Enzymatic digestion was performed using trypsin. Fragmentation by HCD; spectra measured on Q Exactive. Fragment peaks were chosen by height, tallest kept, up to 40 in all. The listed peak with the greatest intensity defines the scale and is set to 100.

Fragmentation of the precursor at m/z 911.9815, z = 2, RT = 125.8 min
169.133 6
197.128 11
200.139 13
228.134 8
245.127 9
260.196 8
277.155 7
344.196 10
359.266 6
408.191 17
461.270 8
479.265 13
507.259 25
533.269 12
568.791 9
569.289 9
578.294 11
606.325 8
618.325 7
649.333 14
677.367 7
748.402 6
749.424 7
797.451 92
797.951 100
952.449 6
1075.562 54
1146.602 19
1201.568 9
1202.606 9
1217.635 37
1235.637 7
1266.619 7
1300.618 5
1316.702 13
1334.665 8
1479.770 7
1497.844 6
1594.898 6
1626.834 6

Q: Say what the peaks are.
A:
169.133: a2
197.128: b2
260.196: y2
344.196: b3
408.191: internal PFY
461.270: y4
479.265: a4
507.259: b4
578.294: internal PFYVA
606.325: b5
649.333: internal PFYVAA
677.367: b6
748.402: b7
1075.562: y10
1146.602: y11
1217.635: y12
1316.702: y13
1479.770: y14
1626.834: y15

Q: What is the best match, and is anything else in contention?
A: VPFYVAAPTSTIDSNIK
ID confidence: near certain

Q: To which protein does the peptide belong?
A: Methylthioribose-1-phosphate isomerase (mtnA, O67879), residues 376 to 392.

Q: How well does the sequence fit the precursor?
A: Taking 911.9829 as the calculated m/z, the error equals -1.5 ppm.

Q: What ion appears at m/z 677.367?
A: It is b6 at m/z 677.367: the first 6 residues (VPFYVA), charge 1+.